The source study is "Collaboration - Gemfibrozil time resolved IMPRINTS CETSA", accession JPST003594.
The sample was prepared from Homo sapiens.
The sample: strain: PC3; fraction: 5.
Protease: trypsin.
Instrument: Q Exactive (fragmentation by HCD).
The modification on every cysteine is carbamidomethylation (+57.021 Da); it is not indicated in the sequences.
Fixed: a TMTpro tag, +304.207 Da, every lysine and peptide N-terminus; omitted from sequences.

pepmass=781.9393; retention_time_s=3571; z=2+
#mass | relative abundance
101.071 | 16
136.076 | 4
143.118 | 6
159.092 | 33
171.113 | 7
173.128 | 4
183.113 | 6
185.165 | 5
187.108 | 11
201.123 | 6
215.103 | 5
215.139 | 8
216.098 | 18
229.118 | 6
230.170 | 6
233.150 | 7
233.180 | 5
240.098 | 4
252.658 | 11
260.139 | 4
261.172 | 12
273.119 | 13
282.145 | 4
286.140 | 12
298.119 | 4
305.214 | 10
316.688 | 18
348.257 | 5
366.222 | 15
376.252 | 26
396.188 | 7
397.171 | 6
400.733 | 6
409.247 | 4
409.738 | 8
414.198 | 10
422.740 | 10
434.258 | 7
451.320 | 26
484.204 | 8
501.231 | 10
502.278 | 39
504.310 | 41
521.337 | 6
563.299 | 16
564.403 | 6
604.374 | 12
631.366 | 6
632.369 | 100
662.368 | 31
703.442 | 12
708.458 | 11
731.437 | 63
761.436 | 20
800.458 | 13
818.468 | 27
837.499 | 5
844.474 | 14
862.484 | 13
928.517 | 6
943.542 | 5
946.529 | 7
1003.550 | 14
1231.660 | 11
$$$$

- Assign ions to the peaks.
  Q immonium 101.071 | y2-H2O 215.139 | y2 233.150 | int SQG 273.119 | int GLD 286.140 | cleaved tag 305.214 | a1 348.257 | b1 376.252 | int QGLD 414.198 | b2 504.310 | a3 604.374 | b3 632.369 | a4 703.442 | b4 731.437 | b5-H2O 800.458 | b5 818.468 | b6-H2O 928.517 | b6 946.529 | b7 1003.550 | b9 1231.660

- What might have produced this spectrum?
  #1 AQQVSQGLDVLT (0.99)

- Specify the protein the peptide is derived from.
  Vinculin (VCL, P18206), residues 353 to 364.

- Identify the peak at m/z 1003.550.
  Identity of m/z 1003.550: b7 - the first 7 residues (AQQVSQG), charge 1+.